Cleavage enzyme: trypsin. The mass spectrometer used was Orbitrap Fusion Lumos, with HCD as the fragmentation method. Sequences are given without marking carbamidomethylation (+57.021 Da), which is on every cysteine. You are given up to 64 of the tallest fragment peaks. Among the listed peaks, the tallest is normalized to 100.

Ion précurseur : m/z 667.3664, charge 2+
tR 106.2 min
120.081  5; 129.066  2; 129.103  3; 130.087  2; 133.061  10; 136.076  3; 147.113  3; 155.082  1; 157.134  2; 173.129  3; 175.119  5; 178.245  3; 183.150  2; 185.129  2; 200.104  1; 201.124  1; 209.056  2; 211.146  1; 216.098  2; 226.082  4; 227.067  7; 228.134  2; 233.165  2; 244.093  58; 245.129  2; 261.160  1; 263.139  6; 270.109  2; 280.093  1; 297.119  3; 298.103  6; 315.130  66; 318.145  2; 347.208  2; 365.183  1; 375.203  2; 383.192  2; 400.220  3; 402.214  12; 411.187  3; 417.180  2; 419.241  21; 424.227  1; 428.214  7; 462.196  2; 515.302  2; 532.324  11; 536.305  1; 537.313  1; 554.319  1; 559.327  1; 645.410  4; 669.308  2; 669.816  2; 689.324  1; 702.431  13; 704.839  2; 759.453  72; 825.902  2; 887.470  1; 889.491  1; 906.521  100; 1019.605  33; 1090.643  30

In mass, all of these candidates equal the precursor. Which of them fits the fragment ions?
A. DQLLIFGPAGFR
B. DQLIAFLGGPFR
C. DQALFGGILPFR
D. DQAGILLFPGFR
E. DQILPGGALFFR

Option C.

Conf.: 99%
Annotated peaks: 175.119 (y1+); 419.241 (y3+); 532.324 (y4+); 645.410 (y5+); 702.431 (y6+); 759.453 (y7+); 906.521 (y8+); 1019.605 (y9+); 1090.643 (y10+); 244.093 (b2+); 315.130 (b3+); 428.214 (b4+); 689.324 (b7+); 402.214 (y3-NH3+); 515.302 (y4-NH3+); 889.491 (y8-NH3+); 537.313 (y10-NH3++); 226.082 (b2-H2O+); 227.067 (b2-NH3+); 297.119 (b3-H2O+); 298.103 (b3-NH3+); 411.187 (b4-NH3+); 216.098 (a2+); 400.220 (a4+); 157.134 (internal-AL-CO); 183.150 (internal-LP-CO); 185.129 (internal-AL); 200.104 (internal-QA); 211.146 (internal-LP); 228.134 (internal-GGI); 233.165 (internal-LF-CO); 245.129 (internal-PF); 261.160 (internal-LF); 375.203 (internal-LFGG); 120.081 (Imm-F)